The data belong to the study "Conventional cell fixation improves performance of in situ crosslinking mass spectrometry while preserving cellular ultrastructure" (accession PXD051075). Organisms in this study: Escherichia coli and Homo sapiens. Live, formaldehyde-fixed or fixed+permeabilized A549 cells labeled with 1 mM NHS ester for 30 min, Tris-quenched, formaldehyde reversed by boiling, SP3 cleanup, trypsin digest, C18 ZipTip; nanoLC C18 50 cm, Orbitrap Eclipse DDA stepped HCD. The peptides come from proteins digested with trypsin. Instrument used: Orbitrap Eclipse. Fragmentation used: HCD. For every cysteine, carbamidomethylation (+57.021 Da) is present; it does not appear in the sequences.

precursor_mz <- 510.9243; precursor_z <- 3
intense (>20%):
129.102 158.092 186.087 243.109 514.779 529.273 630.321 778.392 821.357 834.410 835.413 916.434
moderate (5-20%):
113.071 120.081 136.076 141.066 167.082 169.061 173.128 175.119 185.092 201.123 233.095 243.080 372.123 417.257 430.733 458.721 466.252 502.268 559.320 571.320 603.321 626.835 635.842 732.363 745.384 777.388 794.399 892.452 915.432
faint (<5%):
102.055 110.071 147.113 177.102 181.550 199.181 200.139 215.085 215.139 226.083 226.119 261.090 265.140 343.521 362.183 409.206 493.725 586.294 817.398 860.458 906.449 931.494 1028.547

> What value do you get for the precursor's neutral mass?
Subtract 1.00728 from the m/z and multiply the result by 3: 1529.751 Da.

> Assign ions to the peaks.
175.119 [y1], 417.257 [y3], 603.321 [y5], 732.363 [y6], 860.458 [y7], 430.733 [y7(2+)], 931.494 [y8], 466.252 [y8(2+)], 1028.547 [y9], 514.779 [y9(2+)], 571.320 [y10(2+)], 635.842 [y11(2+)], 261.090 [b2], 158.092 [y1-17], 586.294 [y5-17], 626.835 [y11-18(2+)], 243.080 [b2-18], 372.123 [b3-18], 102.055 [a1], 233.095 [a2]

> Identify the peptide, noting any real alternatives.
EMELPAKEADKNR (confidence 0.99)
Further peaks fit a co-eluting peptide: NAGFTPQER, 2+, precursor 510.25. Ions: 186.087 [b2], 243.109 [b3], 529.273 [y4], 630.321 [y5], 777.388 [y6], 834.410 [y7]